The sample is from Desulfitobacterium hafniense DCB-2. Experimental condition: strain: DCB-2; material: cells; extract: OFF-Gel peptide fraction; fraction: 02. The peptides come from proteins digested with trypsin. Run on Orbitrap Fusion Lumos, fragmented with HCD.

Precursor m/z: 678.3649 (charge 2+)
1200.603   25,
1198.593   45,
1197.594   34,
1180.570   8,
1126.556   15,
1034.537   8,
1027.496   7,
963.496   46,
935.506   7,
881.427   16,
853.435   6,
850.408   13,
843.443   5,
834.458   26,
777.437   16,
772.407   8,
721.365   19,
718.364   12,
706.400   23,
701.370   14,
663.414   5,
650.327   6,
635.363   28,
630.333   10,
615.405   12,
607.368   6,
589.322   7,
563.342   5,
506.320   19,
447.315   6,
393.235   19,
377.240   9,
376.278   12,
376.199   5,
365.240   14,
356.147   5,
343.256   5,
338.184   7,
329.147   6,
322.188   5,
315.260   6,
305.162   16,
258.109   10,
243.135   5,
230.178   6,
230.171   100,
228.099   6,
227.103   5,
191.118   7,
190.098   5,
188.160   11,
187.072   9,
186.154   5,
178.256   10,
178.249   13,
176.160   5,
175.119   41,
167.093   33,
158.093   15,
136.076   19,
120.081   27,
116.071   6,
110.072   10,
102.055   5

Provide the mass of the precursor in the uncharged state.
The value is 1354.715 Da, the product of (m/z − 1.00728) and 2.

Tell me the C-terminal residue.
R, that is, arginine.

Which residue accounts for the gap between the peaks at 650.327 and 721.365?
Observed 71.038, residue mass 71.037, matched to alanine (A).

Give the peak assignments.
ion	m/z
imm. E	102.055
imm. F	120.081
imm. Y	136.076
y1-17	158.093
y1	175.119
internal GE	187.072
tag ion	230.171
internal LE	243.135
internal AGE	258.109
y2-17	305.162
y2	322.188
internal EAAG	329.147
a1	365.240
y3-17	376.199
b1	393.235
b2	506.320
a3	607.368
b3	635.363
y6	650.327
b4	706.400
y7	721.365
b5	777.437
b6	834.458
y8	850.408
a7	935.506
b7	963.496
b8	1034.537

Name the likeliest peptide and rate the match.
[+229.1629]-YLEAAGEAFR
Confidence in the match: 0.99